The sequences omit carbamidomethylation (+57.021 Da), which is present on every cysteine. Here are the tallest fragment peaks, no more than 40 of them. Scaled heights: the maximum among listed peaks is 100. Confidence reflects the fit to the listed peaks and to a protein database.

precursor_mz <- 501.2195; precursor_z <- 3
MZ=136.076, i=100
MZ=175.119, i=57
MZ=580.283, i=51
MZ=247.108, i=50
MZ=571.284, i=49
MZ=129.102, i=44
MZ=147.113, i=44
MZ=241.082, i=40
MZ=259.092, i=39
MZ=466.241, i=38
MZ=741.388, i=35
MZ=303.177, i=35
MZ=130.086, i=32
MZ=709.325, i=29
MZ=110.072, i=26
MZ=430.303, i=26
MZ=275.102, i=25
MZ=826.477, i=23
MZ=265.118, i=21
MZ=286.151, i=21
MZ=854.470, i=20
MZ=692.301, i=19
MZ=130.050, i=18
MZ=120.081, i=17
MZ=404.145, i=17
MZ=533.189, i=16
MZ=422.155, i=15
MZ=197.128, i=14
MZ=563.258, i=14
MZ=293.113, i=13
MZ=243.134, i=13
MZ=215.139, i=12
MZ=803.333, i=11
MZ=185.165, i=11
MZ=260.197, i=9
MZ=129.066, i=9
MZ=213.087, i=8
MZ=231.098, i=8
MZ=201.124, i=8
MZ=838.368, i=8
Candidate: EYEELEENYQR, 0.99
Mods: none; Formula: C64H92N16O26; Mass error: -0.1 ppm; Protein match: Pyruvate carboxylase (LOC127379184, A0A8C4HME9); Residues: 227-237; Species: Dicentrarchus labrax; Precursor neutral mass: 1500.637 Da; Residues whose order the peaks leave open: E1-Y2, E4-L5
Ions assigned: [(136.076, "immonium Y"), (175.119, "y1"), (215.139, "internal EL-CO"), (231.098, "internal EE-CO"), (241.082, "internal EE-H2O"), (243.134, "internal EL"), (259.092, "internal EE"), (265.118, "a2"), (275.102, "b2-H2O"), (286.151, "y2-NH3"), (293.113, "b2"), (303.177, "y2"), (404.145, "b3-H2O"), (422.155, "b3"), (466.241, "y3"), (533.189, "b4-H2O"), (563.258, "y4-NH3"), (580.283, "y4"), (692.301, "y5-NH3"), (709.325, "y5"), (838.368, "y6")]

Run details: The sample was obtained from Dicentrarchus labrax. Sample conditions: material: liver; time: 85 days of feeding. The protease used was trypsin. Spectrometer: Q Exactive.